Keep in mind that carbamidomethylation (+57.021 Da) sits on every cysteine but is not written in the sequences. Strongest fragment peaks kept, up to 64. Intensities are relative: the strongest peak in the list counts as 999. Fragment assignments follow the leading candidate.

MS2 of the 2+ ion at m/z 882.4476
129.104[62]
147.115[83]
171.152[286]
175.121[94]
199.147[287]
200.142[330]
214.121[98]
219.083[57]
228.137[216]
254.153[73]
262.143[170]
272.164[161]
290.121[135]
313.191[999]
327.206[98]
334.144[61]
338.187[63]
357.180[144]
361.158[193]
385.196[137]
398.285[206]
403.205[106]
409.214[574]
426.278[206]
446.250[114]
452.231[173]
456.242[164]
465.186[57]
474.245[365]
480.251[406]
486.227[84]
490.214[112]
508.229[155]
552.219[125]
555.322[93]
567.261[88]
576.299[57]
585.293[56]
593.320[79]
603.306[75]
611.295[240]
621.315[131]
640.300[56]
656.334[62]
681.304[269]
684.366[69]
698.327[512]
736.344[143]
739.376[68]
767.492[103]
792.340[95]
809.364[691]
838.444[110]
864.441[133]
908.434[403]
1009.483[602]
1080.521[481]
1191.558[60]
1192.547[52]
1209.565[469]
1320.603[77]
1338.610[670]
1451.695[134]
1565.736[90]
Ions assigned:
y1 +R: 175.12
y2 +Y: 338.19
y3 +N: 452.23
y4 +D: 567.26
y5 +N: 681.30
y6 +Q: 809.36
y7 +V: 908.43
y8 +T: 1009.48
y9 +A: 1080.52
y10 +E: 1209.57
y11 +E: 1338.61
y12 +I: 1451.70
y13 +N: 1565.74
b2 +VV: 199.15
b3 +N: 313.19
b4 +I: 426.28
b5 +E: 555.32
b6 +E: 684.37
y6-NH3: 792.34
y10-H2O: 1191.56
y10-NH3: 1192.55
y11-H2O: 1320.60
b8-H2O: 838.44
a2: 171.15
a4: 398.29
int NI-CO: 200.14
int VN: 214.12
int NI: 228.14
int ATV-H2O: 254.15
int ATV: 272.16
int VNI: 327.21
int NIE: 357.18
int NIEE: 486.23
Leading candidate: VVNIEEATVQNDNYR, probability 99%
Molecular formula: C74H118N22O28; Error: +18.2 ppm; Matched intensity: 62%; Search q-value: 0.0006; From protein: Cupin type-2 domain-containing protein (BN424_mp0067, A0A1Z5AYQ9); Position in protein: 14-28; Species: Carnobacterium maltaromaticum; Precursor neutral mass: 1762.881 Da

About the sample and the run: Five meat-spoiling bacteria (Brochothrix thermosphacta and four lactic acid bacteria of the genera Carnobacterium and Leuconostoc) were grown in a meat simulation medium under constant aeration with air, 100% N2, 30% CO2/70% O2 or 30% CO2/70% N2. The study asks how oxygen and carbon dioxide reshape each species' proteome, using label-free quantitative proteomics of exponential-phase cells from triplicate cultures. Digestion enzyme: trypsin. Note that the data were acquired on Q Exactive HF-X with HCD fragmentation.